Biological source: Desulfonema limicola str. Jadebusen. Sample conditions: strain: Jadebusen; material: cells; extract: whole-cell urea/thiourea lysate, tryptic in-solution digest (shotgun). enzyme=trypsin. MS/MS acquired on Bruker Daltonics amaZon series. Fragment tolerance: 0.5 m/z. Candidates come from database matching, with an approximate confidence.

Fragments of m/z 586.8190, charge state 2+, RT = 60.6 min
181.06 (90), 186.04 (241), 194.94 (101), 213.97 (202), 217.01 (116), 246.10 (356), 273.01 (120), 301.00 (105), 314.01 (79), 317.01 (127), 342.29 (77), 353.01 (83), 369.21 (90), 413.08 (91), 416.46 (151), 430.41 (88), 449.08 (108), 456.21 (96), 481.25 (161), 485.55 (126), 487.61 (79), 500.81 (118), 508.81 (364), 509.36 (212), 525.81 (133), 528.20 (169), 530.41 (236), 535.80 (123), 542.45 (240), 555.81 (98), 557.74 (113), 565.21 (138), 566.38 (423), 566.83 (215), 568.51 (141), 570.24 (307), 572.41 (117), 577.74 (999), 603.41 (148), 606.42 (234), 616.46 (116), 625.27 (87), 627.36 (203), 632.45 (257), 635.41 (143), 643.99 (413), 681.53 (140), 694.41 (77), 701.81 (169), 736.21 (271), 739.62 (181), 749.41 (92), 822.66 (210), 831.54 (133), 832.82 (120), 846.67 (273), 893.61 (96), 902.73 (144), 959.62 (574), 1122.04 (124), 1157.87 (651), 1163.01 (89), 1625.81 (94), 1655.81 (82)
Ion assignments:
246.10,y2 +AR
616.46,y6
831.54,y8 +NT
959.62,y10 +GA
213.97,b2 +NV
456.21,b5 +GAN
643.99,b7 +TS
627.36,b7-17
186.04,a2
314.01,a4
416.46,y8^2 or y4
577.74,precursor-18^2
Ranked matches:
- NVGANTSLGIAR	very high, 99%
Chemical formula: C48H85N17O17
Precursor mass error: -6.4 ppm
Matched intensity: 30%
Source protein: Amino acid ABC transporter substrate-binding protein (dnl_03720, A0A975B3K6)
Protein's organism: Desulfonema limicola